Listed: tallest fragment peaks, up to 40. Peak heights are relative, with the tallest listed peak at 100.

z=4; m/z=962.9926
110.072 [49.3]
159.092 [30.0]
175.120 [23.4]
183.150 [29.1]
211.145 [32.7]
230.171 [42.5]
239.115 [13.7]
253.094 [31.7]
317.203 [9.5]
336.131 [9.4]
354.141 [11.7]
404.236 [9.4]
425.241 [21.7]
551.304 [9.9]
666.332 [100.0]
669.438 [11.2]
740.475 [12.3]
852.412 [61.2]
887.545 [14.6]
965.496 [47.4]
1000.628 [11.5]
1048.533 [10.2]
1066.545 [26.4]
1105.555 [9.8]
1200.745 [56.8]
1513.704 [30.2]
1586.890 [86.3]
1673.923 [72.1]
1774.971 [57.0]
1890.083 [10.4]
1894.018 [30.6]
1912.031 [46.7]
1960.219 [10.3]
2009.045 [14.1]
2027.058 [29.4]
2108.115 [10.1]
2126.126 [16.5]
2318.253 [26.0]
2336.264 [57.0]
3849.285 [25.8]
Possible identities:
- (+229.16)-SSFDWLTGSSTDPLVDHTSPSSDSLLFAHK(+229.16)R, very strong, 99%
Modifications: a TMT 6/10/11-plex tag on the N-terminus and a TMT 6/10/11-plex tag on K30 | Molecular formula: C165[13C]8H264N42[15N]2O55 | Calculated monoisotopic mass: 3847.9423 Da | Precursor mass error: -0.3 ppm | Matched intensity: 96% | Bond coverage: 20 of 30 | Measured neutral mass: 3847.941 Da | Residues whose order the peaks leave open: G8-D12, P13-L14, P20-D23, S24-L25, H29-K30
Peaks accounted for: 666.33 -> b4; 1586.89 -> y12; 1673.92 -> y13; 852.41 -> b5; 1774.97 -> y14; 2336.26 -> y19; 1200.75 -> y8; 110.07 -> H immonium; 965.50 -> b6; 1912.03 -> y15; 230.17 -> cleaved tag; 211.15 -> internal PL; 253.09 -> internal DH; 1894.02 -> y15-H2O; 1513.70 -> b12; 159.09 -> W immonium; 2027.06 -> y16; 183.15 -> internal PL-CO; 1066.55 -> b7; 2318.25 -> y19-H2O; 175.12 -> y1; 425.24 -> internal DPLV; 2126.13 -> y17; 887.55 -> y5; 2009.05 -> y16-H2O; 239.12 -> internal HT; 740.48 -> y4; 354.14 -> internal DHT; 1000.63 -> y6; 669.44 -> y3; 1048.53 -> b7-H2O; 2108.12 -> y17-H2O; 551.30 -> b3; 1105.56 -> b8-H2O; 317.20 -> b1; 404.24 -> b2; 336.13 -> internal DHT-H2O

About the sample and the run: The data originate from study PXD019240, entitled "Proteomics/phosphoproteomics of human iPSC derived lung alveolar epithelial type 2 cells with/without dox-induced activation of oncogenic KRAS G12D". The sample comes from Homo sapiens. The digestion used trypsin. Instrument used: Q Exactive HF-X. Fragment m/z values are singly charged equivalents where a charge could be assigned, and as recorded otherwise.